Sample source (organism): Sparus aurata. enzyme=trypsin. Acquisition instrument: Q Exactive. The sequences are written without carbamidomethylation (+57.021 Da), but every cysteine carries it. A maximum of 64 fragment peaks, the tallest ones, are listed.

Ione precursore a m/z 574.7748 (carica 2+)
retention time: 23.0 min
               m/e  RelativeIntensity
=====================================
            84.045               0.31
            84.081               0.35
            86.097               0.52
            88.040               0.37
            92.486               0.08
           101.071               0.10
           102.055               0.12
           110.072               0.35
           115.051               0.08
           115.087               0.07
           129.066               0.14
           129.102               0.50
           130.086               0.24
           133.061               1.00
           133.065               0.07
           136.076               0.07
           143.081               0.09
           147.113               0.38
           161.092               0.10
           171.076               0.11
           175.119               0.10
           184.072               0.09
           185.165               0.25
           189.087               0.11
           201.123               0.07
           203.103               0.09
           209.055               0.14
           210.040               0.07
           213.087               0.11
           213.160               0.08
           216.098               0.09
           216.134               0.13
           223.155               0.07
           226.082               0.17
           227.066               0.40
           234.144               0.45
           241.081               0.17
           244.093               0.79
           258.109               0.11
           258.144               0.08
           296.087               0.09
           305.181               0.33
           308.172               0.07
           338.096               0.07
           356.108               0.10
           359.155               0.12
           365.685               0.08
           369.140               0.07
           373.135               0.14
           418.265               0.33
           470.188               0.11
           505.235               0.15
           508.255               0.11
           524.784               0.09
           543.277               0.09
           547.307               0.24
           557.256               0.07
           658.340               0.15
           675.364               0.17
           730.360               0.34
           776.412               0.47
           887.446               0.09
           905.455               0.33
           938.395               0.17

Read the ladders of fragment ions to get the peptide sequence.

At charge 2+, a precursor m/z of 574.7748 gives a neutral mass of 1147.535 Da.

Here is the y series, read from the C-terminus and starting from water plus a proton (19.018):
y1 147.113: +128.095 = K
y2 234.144: +87.031 = S
y3 305.181: +71.037 = A
y4 418.265: +113.084 = L/I
y5 547.307: +129.042 = E
y6 675.364: +128.057 = Q
y7 776.412: +101.048 = T
y8 905.455: +129.043 = E
Beyond the last y ion, up to the whole peptide (MH+): 243.09 = a mass that would fit D + Q, or E + N, or G + W

Starting from a proton (1.007), the b series reads from the N-terminus:
b2 244.093: +243.086 = a mass that would fit D + Q, or E + N, or G + W
b3 373.135: +129.042 = E

Sequence with mass gaps: (243.086 Da)ETQELASK. Each L may be isoleucine.

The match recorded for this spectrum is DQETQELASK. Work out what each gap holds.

DQ accounts for the 243.086 gap (calc. 243.086).
Whole peptide: calculated 1147.536 Da, measured 1147.535.

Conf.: secure
Assignments:
- immonium E-H2O, 84.045
- immonium K-NH3, 84.081
- immonium L/I, 86.097
- a1, 88.040
- immonium Q, 101.071
- immonium E, 102.055
- y1-H2O, 129.102
- y1-NH3, 130.086
- y1, 147.113
- a2, 216.098
- y2-H2O, 216.134
- b2-H2O, 226.082
- b2-NH3, 227.066
- y2, 234.144
- b2, 244.093
- int. QE, 258.109
- y3, 305.181
- b3-NH3, 356.108
- int. QET, 359.155
- b3, 373.135
- y4, 418.265
- y9-H2O++, 508.255
- y5, 547.307
- y6-NH3, 658.340
- y6, 675.364
- y7, 776.412
- y8-H2O, 887.446
- y8, 905.455